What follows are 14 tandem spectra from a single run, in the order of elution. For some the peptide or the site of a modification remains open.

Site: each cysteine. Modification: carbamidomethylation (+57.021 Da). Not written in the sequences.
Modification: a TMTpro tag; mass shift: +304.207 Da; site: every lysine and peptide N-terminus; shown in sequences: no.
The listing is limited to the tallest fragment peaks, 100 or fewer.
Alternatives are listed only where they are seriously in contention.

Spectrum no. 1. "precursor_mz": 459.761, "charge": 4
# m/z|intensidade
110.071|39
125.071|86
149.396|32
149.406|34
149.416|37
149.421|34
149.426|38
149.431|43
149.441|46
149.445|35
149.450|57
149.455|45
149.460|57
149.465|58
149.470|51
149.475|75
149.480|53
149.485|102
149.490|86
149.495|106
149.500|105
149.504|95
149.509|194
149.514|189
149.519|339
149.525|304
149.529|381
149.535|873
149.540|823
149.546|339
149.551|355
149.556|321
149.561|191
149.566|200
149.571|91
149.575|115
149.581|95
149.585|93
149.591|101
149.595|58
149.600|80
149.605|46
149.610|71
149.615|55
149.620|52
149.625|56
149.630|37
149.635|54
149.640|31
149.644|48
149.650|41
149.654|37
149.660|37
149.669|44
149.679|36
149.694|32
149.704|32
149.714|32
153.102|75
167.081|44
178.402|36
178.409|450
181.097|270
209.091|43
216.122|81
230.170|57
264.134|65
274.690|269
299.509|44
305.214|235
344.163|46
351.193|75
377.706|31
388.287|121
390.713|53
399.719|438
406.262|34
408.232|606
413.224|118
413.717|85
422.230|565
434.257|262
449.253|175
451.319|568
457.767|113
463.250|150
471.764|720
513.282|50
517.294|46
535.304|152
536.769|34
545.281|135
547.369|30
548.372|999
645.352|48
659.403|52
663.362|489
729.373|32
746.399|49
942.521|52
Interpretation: ETQT(-18.01)PVM(+15.99)AQPK
Match probability: 90%
Identified fragments: 548.372 y2; 451.319 y1; 663.362 b3; 274.690 y2 2+; 434.257 b1; 305.214 tag ion; 535.304 b2; 659.403 y3-NH3; 942.521 b6; 746.399 b4; 645.352 b3-H2O; 344.163 int PVM(+15.99); 517.294 b2-H2O; 406.262 a1; 729.373 b4-NH3

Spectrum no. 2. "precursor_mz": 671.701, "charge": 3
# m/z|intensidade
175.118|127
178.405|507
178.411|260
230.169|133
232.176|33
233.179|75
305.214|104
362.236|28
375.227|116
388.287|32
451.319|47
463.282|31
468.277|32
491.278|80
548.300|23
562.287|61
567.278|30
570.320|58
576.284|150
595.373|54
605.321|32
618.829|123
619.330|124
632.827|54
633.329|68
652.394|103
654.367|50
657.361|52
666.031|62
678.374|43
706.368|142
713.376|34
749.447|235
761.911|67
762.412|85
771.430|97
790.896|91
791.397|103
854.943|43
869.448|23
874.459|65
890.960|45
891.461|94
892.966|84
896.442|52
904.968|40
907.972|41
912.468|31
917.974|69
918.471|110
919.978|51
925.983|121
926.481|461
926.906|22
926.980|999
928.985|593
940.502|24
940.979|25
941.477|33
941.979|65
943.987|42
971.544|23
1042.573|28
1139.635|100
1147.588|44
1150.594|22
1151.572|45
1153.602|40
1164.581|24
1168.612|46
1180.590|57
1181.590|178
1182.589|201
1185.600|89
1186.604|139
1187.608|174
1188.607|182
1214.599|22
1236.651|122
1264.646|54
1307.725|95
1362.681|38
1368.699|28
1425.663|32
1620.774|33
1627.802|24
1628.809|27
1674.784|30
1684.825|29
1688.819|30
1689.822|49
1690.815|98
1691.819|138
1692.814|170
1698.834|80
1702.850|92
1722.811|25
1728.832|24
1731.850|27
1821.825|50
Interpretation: unidentified

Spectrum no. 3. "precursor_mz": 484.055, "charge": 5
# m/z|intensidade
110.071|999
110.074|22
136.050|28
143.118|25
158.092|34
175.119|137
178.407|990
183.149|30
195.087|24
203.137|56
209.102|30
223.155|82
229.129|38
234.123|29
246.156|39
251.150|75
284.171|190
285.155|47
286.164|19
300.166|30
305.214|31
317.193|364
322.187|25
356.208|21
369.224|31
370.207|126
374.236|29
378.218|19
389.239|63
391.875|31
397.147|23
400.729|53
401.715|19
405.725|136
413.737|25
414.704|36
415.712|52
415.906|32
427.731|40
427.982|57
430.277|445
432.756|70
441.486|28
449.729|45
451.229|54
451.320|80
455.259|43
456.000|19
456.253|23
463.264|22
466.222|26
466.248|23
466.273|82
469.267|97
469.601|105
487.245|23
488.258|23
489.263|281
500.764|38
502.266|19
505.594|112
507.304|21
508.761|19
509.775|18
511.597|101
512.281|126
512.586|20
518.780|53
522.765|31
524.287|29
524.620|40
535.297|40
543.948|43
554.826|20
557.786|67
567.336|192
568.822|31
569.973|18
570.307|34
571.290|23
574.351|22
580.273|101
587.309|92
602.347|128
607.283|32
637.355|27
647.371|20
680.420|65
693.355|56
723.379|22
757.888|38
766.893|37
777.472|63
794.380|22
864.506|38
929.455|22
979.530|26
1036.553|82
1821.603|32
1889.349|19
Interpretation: not identified

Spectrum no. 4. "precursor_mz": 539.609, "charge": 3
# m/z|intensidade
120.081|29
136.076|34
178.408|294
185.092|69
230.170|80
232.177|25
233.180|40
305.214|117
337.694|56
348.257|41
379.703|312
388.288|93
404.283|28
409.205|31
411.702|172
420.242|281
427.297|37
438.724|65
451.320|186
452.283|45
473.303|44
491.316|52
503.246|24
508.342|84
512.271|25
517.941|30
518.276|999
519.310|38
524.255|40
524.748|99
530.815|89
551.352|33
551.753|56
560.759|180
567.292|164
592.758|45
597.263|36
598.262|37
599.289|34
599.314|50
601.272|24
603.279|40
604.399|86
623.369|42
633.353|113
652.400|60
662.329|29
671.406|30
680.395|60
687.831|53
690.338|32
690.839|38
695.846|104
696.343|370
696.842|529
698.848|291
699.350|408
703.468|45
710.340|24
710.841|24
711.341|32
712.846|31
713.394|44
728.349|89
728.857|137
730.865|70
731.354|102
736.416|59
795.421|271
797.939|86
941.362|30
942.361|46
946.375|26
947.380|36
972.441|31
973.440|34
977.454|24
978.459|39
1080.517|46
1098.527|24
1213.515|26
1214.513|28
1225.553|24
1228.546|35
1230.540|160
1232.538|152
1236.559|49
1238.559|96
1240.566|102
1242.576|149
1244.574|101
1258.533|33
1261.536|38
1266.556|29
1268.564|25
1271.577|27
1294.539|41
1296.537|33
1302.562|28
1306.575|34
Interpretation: no confident match

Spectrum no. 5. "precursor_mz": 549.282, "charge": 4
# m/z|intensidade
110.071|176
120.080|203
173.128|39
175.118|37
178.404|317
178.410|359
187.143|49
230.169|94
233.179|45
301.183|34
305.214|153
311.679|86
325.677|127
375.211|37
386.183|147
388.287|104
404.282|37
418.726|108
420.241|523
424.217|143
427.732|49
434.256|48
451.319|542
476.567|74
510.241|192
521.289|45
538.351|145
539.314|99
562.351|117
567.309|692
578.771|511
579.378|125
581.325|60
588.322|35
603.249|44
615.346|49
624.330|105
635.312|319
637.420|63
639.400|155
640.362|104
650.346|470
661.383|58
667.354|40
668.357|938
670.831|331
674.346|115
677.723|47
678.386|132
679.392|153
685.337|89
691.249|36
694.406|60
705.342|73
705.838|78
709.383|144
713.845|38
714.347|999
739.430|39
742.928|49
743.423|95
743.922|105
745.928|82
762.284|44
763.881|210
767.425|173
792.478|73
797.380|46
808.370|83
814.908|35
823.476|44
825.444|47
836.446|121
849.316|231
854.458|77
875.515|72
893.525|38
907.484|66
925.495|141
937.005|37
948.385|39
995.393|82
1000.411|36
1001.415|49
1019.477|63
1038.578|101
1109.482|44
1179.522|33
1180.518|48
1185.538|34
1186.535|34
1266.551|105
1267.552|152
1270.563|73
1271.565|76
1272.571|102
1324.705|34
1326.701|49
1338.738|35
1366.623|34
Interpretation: DFTVSALHGDMDQK plus a sodium ion in place of a proton (+21.982 Da), site not determined
Match probability: 90%
Identified fragments: 714.347 y10 2+; 668.357 b3; 567.309 b2; 451.319 y1; 420.241 b1; 578.771 y7 2+; 650.346 b3-H2O; 670.831 y9 2+; 635.312 y8 2+; 763.881 y11 2+; 120.080 imm(F); 510.241 y6 2+; 110.071 imm(H); 767.425 b4; 305.214 tag ion; 386.183 y7 3+; 925.495 b6; 579.378 y2; 836.446 b5-H2O; 562.351 y2-NH3; 640.362 a3; 1038.578 b7; 539.314 a2; 685.337 b10 2+; 808.370 b12 2+; 705.838 y10-NH3 2+; 854.458 b5; 476.567 y10 3+; 705.342 y10-H2O 2+; 907.484 b6-H2O; 1019.477 y6; 694.406 y3; 825.444 y4; 739.430 a4; 588.322 b8 2+

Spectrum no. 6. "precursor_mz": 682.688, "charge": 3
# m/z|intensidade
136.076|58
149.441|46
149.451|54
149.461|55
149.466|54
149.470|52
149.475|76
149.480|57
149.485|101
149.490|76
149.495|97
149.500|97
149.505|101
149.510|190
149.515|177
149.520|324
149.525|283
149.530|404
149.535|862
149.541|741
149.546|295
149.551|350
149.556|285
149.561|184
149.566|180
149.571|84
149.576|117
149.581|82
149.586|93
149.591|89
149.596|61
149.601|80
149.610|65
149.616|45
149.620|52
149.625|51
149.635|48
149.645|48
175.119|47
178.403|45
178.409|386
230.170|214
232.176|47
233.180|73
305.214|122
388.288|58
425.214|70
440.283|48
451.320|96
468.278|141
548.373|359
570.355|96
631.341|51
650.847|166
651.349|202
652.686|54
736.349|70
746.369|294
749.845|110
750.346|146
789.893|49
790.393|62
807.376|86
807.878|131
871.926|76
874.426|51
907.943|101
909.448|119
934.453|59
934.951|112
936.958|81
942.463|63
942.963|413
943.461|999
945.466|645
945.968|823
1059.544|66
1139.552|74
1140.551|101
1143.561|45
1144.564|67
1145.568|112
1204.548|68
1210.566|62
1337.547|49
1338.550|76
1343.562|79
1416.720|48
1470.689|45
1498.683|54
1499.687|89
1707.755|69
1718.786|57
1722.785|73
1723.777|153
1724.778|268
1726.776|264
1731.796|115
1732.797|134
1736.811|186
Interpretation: YYDQICSIEPK with a sodium ion in place of a proton (+21.982 Da); the site is not settled
Match probability: 40%
Runners-up: anything else (prob. 60%)
Identified fragments: 548.373 y2; 746.369 b3; 651.349 y8 2+ isotope; 650.847 y8 2+; 468.278 b1; 305.214 tag ion; 451.320 y1; 1499.687 b9 isotope; 1059.544 y6; 790.393 y10 2+ isotope; 136.076 imm(Y); 1498.683 b9; 874.426 b4; 631.341 b2; 789.893 y10 2+; 440.283 a1; 1470.689 a9

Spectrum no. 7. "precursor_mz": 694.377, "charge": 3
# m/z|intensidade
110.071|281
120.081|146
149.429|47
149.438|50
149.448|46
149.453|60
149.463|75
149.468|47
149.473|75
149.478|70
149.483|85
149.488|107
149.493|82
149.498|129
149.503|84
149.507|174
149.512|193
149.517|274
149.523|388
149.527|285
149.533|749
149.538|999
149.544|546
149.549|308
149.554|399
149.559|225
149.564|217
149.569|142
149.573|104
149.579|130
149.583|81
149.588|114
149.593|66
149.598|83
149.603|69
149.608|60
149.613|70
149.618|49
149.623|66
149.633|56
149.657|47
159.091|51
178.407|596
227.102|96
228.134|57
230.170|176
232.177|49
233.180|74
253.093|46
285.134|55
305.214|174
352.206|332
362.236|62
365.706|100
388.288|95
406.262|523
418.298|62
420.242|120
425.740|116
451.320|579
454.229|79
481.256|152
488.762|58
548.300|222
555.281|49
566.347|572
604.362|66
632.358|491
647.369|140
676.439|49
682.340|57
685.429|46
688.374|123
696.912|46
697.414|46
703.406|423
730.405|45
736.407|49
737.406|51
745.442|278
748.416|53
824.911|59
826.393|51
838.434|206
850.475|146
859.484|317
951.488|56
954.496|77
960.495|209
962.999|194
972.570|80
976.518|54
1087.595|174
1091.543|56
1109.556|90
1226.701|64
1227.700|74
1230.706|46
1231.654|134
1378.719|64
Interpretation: none found

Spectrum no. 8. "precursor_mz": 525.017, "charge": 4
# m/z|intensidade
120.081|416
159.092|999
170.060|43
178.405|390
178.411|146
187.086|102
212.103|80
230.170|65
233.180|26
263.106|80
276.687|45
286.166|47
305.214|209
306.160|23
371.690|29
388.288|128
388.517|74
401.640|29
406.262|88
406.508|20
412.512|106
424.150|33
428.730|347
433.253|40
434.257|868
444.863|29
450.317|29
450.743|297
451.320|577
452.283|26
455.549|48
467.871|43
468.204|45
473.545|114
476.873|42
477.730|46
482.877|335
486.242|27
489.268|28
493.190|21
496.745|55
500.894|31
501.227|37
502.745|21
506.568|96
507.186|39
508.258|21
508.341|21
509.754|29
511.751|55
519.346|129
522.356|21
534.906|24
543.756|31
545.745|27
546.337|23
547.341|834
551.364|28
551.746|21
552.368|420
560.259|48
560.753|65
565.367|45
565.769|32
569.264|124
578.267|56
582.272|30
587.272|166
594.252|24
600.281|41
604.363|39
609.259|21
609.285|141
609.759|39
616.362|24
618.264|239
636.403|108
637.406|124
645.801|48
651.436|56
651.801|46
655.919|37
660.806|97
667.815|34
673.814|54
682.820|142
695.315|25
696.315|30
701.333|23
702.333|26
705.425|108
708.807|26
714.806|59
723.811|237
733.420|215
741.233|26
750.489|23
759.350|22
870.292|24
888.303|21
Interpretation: ELWFSDDPNVTK + a calcium ion in place of two protons (+37.947 Da) (site open)
Match probability: 90%
Identified fragments: 159.092 imm(W); 434.257 b1; 547.341 b2; 451.320 y1; 552.368 y2; 120.081 imm(F); 733.420 b3; 305.214 tag ion; 682.820 y9 2+; 609.285 y8 2+; 519.346 a2; 705.425 a3; 406.262 a1; 212.103 int PN; 651.436 y3; 673.814 y9-H2O 2+; 276.687 y2 2+; 600.281 y8-H2O 2+; 565.769 y7 2+; 508.258 y6 2+

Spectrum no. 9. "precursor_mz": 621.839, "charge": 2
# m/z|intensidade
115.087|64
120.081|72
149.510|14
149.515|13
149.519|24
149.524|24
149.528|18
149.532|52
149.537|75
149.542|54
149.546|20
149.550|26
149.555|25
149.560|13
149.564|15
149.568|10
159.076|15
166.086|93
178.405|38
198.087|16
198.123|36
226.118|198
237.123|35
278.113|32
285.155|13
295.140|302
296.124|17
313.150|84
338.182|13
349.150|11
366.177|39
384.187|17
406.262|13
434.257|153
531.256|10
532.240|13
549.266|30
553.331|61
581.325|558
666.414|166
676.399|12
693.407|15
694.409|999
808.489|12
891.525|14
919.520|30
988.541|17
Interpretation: EFLPQSAF
Match probability: 99%
Cleavage: one end was not made by the enzyme
Identified fragments: 694.409 b3; 581.325 b2; 295.140 int PQS-H2O; 226.118 int PQ; 666.414 a3; 434.257 b1; 166.086 y1; 313.150 int PQS; 120.081 imm(F); 553.331 a2; 198.123 int PQ-CO; 237.123 y2; 919.520 b5; 549.266 y5; 988.541 b6-H2O; 384.187 int PQSA; 159.076 int SA; 891.525 a5; 406.262 a1; 532.240 y5-NH3; 676.399 b3-H2O; 531.256 y5-H2O

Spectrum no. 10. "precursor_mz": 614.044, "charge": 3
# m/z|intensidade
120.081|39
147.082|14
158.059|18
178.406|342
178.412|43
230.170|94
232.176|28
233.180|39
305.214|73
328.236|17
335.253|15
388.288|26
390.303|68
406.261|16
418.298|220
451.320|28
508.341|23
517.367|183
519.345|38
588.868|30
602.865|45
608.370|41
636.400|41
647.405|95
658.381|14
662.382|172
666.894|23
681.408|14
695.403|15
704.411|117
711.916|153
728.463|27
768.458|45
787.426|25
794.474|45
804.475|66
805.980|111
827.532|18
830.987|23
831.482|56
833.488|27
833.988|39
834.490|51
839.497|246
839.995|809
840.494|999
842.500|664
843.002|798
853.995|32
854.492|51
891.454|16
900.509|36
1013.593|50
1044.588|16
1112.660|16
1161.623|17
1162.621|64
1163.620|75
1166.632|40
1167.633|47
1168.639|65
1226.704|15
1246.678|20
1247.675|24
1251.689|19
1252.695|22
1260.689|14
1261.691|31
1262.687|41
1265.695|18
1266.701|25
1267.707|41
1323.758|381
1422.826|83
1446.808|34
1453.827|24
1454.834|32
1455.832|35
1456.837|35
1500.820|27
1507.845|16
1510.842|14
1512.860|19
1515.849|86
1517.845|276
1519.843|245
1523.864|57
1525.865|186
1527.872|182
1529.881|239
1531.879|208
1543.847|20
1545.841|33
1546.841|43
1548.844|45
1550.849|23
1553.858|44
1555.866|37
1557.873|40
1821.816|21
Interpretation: IVPNVLLEQGK plus a sodium ion in place of a proton (+21.982 Da), site not determined
Match probability: 90%
Identified fragments: 1323.758 y9; 418.298 b1; 517.367 b2; 662.382 y9 2+; 711.916 y10 2+; 1422.826 y10; 305.214 tag ion; 390.303 a1; 1013.593 y6; 608.370 precursor-NH3 3+; 636.400 y3; 900.509 y5; 451.320 y1; 728.463 b4; 787.426 y4; 508.341 y2; 827.532 b5; 1112.660 y7; 1226.704 y8

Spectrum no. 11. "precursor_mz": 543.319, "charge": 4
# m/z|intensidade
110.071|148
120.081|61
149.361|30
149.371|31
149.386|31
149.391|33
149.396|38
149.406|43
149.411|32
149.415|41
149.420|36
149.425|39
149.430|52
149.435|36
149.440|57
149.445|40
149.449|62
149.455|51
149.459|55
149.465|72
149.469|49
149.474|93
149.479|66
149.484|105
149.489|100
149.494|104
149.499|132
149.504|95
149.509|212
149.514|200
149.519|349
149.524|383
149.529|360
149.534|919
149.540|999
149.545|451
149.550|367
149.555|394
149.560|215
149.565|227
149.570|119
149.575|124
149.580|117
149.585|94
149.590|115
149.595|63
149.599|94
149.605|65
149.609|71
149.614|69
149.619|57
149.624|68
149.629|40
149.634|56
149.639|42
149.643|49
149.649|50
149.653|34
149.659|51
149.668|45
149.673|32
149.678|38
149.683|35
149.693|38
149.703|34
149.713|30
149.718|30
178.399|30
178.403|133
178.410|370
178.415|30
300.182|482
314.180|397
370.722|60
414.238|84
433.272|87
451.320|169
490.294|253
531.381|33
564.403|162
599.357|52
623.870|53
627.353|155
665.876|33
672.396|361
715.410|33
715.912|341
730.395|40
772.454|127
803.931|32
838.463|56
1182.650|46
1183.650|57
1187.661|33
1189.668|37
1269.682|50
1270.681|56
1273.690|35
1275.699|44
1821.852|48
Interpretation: QGHISPALLSEFLK with a sodium ion in place of a proton (+21.982 Da) (unlocalised)
Match probability: 90%
Identified fragments: 314.180 b3 2+; 672.396 y9 2+; 715.912 y10 2+; 490.294 b2; 451.320 y1; 564.403 y2; 627.353 b3; 110.071 imm(H); 772.454 y11 2+; 433.272 b1; 414.238 b5 2+; 120.081 imm(F); 370.722 b4 2+; 623.870 y8 2+; 599.357 a3; 730.395 b11 2+; 803.931 b12 2+

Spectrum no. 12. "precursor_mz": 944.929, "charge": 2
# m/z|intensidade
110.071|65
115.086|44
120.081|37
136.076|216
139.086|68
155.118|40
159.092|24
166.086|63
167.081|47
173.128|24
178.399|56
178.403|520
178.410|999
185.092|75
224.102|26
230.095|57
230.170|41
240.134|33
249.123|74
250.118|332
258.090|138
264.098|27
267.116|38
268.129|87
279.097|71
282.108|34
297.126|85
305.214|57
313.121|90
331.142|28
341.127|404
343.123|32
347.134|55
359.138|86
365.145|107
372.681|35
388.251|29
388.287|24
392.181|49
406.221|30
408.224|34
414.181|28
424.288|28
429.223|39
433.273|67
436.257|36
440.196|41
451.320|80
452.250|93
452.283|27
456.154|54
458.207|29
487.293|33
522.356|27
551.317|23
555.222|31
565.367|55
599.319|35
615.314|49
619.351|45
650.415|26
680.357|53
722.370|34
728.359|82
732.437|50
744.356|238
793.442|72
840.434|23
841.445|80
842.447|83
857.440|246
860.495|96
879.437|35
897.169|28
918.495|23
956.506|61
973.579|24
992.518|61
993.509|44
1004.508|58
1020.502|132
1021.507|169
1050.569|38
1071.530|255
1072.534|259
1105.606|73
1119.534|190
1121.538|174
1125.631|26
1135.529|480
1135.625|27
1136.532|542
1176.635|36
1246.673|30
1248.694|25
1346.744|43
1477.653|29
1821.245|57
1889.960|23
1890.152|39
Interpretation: M(+15.99)YELYDPCTVMF
Match probability: 90%
Cleavage: one end was not made by the enzyme
Identified fragments: 1136.532 b6 isotope; 1135.529 b6; 1072.534 b6-CH4SO isotope; 1071.530 b6-CH4SO; 857.440 b4; 744.356 b3; 136.076 imm(Y); 1020.502 b5; 452.250 b1; 297.126 y2; 793.442 b4-CH4SO; 166.086 y1; 956.506 b5-CH4SO; 305.214 tag ion; 680.357 b3-CH4SO; 615.314 b2; 120.081 imm(F); 551.317 b2-CH4SO

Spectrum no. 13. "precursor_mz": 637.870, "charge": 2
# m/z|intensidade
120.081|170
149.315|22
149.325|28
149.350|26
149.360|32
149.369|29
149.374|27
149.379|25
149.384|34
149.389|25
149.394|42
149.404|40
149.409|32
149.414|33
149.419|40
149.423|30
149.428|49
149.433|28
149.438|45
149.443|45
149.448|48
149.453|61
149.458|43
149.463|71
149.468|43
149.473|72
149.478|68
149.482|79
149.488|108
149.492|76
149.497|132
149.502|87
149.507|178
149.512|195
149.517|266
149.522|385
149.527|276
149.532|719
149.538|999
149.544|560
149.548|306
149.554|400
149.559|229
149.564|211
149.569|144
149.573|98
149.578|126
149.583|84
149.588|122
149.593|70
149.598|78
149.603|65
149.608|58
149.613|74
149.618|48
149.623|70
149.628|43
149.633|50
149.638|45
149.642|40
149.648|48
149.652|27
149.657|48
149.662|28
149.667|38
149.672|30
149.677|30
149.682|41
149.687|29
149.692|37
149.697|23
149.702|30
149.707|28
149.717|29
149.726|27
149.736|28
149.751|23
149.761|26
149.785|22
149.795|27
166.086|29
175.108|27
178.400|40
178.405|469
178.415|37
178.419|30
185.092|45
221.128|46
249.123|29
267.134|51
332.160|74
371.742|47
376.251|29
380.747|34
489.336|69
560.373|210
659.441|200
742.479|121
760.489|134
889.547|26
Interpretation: ALAVTFTTF
Match probability: 85%
Runners-up: anything else (prob. 15%)
Cleavage: one end was not made by the enzyme
Identified fragments: 560.373 b3; 659.441 b4; 120.081 imm(F); 760.489 b5; 742.479 b5-H2O; 489.336 b2; 267.134 y2; 376.251 b1; 166.086 y1; 249.123 y2-H2O; 889.547 b6-H2O

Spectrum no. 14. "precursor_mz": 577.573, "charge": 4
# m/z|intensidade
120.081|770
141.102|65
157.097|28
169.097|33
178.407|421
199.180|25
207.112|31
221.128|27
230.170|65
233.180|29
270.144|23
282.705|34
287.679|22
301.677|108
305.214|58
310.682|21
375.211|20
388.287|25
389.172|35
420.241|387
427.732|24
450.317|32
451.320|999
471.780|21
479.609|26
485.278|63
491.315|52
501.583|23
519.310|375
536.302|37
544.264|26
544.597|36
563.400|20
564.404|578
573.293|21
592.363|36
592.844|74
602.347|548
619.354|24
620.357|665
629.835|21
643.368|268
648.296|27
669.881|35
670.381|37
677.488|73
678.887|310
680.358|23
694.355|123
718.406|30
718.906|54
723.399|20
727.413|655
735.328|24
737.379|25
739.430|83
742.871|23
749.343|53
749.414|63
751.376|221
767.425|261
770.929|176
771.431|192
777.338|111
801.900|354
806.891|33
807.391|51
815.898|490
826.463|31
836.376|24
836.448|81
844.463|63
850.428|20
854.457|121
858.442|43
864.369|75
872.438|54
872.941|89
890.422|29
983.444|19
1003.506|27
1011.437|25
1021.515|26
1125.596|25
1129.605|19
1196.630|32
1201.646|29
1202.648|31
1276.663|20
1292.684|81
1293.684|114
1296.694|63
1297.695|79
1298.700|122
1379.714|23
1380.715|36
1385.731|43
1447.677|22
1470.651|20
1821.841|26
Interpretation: DVTFSPATIENELIK, carrying a sodium ion in place of a proton (+21.982 Da) at an undetermined site
Match probability: 90%
Identified fragments: 451.320 y1; 120.081 imm(F); 620.357 b3; 727.413 y10 2+; 564.404 y2; 602.347 b3-H2O; 420.241 b1; 519.310 b2; 678.887 y9 2+; 643.368 y8 2+; 767.425 b4; 771.431 y11 2+ isotope; 770.929 y11 2+; 854.457 b5; 739.430 a4; 836.448 b5-H2O; 592.844 y7 2+; 677.488 y3; 141.102 int PA-CO; 844.463 y12 2+; 749.414 b4-H2O; 305.214 tag ion; 718.906 y10-NH3 2+; 491.315 a2; 536.302 y6 2+; 670.381 y9-H2O 2+ isotope; 592.363 a3; 669.881 y9-H2O 2+; 282.705 y2 2+; 169.097 int PA; 826.463 a5; 718.406 y10-H2O 2+; 648.296 int PATIE(+21.98)N; 270.144 int PAT

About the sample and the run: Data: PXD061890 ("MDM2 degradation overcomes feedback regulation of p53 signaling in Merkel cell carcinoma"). Sample origin: Homo sapiens. The proteins were cleaved with trypsin. The instrument in this experiment was Orbitrap Fusion Lumos; ions were fragmented by HCD.